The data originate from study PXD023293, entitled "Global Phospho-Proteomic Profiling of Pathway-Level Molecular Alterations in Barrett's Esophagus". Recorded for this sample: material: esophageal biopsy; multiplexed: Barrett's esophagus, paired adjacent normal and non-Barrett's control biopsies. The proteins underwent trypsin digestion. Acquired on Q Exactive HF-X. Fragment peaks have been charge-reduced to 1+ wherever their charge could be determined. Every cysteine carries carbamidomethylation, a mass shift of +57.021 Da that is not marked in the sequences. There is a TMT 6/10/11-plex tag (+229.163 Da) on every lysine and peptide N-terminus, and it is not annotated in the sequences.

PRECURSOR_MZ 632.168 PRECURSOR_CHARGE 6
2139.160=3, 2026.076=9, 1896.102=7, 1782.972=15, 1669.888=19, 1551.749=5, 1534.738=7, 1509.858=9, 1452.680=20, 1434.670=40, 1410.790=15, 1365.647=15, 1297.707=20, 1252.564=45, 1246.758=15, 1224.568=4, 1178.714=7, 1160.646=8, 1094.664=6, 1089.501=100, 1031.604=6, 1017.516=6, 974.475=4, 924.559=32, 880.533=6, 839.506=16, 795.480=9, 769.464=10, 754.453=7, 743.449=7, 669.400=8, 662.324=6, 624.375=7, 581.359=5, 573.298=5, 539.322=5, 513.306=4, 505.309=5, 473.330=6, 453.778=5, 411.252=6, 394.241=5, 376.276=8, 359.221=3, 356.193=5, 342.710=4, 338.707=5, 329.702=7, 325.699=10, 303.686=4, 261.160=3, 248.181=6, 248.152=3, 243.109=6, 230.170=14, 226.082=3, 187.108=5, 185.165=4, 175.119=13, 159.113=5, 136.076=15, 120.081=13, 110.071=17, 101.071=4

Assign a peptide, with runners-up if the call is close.
RMPCAEDYLSVVLNQLCVLHEKTPVSDR
Posterior probability: 0.99

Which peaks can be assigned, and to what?
b7 1089.501
b8 1252.564
b10-H2O 1434.670
y9 1297.707
b10 1452.680
y12 1669.888
imm H 110.071
y10 1410.790
imm Y 136.076
b9 1365.647
y13 1782.972
cleaved tag 230.170
y1 175.119
y11 1509.858
y8 1160.646
int(NQ) 243.109
y7 1031.604
y5 573.298
b11 1551.749
int(SV-CO) 159.113
int(LNQ) 356.193
int(SV) 187.108
b6 974.475
a8 1224.568
imm Q 101.071

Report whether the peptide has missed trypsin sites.
2 missed: after R1 and K22.